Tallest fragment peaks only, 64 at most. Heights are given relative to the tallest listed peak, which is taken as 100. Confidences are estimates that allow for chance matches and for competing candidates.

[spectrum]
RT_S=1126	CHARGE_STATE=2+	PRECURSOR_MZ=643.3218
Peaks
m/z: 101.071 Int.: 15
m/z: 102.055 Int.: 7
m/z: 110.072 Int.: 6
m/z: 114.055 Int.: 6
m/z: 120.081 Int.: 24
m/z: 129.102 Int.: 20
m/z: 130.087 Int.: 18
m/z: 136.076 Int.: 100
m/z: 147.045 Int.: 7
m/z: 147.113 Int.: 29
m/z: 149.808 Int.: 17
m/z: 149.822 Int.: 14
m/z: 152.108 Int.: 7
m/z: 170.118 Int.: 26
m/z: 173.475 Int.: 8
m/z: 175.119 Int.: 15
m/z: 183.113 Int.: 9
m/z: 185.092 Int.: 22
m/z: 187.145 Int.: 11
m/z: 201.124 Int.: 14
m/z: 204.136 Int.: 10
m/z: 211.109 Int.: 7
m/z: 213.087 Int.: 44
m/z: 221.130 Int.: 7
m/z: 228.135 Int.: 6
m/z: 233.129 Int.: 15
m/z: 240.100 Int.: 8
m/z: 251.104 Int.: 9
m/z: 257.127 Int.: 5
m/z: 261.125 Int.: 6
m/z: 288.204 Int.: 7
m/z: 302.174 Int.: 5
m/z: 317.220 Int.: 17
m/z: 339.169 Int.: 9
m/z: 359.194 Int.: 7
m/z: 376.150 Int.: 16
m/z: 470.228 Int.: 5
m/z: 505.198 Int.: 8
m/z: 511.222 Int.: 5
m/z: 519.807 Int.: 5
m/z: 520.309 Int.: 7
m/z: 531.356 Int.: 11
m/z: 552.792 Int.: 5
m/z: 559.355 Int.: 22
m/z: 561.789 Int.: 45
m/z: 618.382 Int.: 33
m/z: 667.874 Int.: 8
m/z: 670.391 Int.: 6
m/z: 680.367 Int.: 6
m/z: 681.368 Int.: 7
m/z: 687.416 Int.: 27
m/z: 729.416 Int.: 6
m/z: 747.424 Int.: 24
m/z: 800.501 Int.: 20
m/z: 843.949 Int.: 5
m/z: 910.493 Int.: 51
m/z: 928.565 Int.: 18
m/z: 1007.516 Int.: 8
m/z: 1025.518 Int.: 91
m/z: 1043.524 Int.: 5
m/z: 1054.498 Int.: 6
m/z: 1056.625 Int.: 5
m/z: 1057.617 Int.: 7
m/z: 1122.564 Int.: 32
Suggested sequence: YPDYESK(+86.04)GIK (90%)
Modified residues: hydroxyisobutyrylation on K7 | Theoretical neutral mass: 1284.6238 Da | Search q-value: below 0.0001 | Protein's organism: Mus musculus
Matched peaks:
| m/z | ion |
|---|---|
| 147.11 | y1 |
| 317.22 | y3 |
| 531.36 | y4 |
| 618.38 | y5 |
| 747.42 | y6 |
| 910.49 | y7 |
| 1025.52 | y8 |
| 1122.56 | y9 |
| 561.79 | y9^2 |
| 261.13 | b2 |
| 376.15 | b3 |
| 129.10 | y1-18 |
| 130.09 | y1-17 |
| 729.42 | y6-18 |
| 1007.52 | y8-18 |
| 552.79 | y9-18^2 |
| 233.13 | a2 |
| 185.09 | internal-PD-28 |
| 213.09 | internal-PD |
| 302.17 | internal-SK(+86.04) |
| 359.19 | internal-SK(+86.04)G |
| 505.20 | internal-PDYE |
| 102.06 | imm E |
| 136.08 | imm Y |

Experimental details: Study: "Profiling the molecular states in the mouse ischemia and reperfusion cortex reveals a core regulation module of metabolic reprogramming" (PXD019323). Organism of origin: Mus musculus. Digest: trypsin. The mass spectrometer used was Q Exactive Plus, with HCD as the fragmentation method.